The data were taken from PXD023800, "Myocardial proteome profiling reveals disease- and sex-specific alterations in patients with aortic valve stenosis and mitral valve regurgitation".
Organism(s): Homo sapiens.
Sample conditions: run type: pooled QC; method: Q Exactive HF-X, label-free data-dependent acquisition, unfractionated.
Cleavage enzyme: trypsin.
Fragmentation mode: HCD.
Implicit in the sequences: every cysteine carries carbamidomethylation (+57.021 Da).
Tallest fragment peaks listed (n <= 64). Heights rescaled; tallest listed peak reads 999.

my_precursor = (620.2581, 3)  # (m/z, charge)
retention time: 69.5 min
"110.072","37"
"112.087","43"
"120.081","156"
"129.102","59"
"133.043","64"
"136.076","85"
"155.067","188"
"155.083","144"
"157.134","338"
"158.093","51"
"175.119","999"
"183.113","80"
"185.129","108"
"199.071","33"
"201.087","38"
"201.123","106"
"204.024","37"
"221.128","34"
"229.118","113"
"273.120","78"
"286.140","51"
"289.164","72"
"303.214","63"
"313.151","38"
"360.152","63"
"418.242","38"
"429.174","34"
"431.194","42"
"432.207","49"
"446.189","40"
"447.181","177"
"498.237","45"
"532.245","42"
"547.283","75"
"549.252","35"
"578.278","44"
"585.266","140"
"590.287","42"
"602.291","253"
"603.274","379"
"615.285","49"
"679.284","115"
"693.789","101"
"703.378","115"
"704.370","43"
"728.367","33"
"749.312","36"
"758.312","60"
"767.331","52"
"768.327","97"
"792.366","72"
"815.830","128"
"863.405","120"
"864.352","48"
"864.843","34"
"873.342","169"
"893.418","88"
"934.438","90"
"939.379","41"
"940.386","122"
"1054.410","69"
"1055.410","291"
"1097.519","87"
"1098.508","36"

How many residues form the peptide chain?
15 residues.

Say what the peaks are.
* 303.21 = y2
* 418.24 = y3
* 547.28 = y4
* 703.38 = y6
* 863.41 = y7
* 432.21 = y7++
* 934.44 = y8
* 1097.52 = y9
* 549.25 = y9++
* 693.79 = y11++
* 758.31 = y12++
* 815.83 = y13++
* 873.34 = y14++
* 229.12 = b2
* 129.10 = y1-H2O
* 749.31 = y12-H2O++
* 201.12 = a2
* 286.14 = int. GVE
* 112.09 = R-NH3 immonium
* 133.04 = C(cam) immonium
* 136.08 = Y immonium

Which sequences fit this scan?
LDDECEYACGVEDRK
Certainty: high

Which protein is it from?
Titin (TTN, Q8WZ42), residues 13813 to 13827.

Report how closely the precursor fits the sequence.
The calculated m/z comes out at 620.2576, for an error of +0.8 ppm.

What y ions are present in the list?
y2, y3, y4, y6, y7, y8, y9, y11, y12, y13 and y14.

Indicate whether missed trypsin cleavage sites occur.
It contains 1, located after R14.